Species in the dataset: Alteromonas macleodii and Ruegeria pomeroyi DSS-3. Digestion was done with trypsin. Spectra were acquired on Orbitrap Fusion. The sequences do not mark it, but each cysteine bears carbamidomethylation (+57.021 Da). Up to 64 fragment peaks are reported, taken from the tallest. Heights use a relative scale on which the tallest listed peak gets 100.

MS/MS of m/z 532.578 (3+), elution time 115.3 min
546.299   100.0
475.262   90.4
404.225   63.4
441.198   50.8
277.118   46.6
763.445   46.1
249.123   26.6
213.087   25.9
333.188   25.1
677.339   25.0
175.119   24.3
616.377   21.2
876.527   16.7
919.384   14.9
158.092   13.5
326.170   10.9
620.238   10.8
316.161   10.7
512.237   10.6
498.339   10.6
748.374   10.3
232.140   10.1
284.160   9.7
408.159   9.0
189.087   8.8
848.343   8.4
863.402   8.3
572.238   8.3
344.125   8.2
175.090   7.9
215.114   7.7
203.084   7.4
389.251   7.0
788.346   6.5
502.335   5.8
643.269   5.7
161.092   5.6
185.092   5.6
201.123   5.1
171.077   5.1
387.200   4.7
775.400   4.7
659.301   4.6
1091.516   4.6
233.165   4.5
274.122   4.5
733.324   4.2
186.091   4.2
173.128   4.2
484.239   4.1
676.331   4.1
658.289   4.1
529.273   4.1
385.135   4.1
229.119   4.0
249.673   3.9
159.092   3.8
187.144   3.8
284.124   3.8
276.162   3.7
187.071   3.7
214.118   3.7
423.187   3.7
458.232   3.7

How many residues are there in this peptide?
It has 15 residues.

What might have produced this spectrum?
FEMPDLDAMAAATGR - 0.99

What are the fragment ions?
158.092  y1-NH3
175.090  internal AM-CO
175.119  y1
185.092  internal PD-CO
187.071  internal DA
201.123  internal DL-CO
203.084  internal AM
213.087  internal PD
214.118  internal AAA
215.114  y2-NH3
229.119  internal DL
232.140  y2
249.123  a2
274.122  internal AMA
277.118  b2
316.161  y3-NH3
326.170  internal PDL
333.188  y3
344.125  internal MPD
387.200  y4-NH3
404.225  y4
408.159  b3
441.198  internal PDLD
458.232  y5-NH3
475.262  y5
512.237  internal PDLDA
529.273  y6-NH3
546.299  y6
620.238  b5
677.339  y7
733.324  b6
748.374  y8
848.343  b7
863.402  y9
919.384  b8
1091.516  y11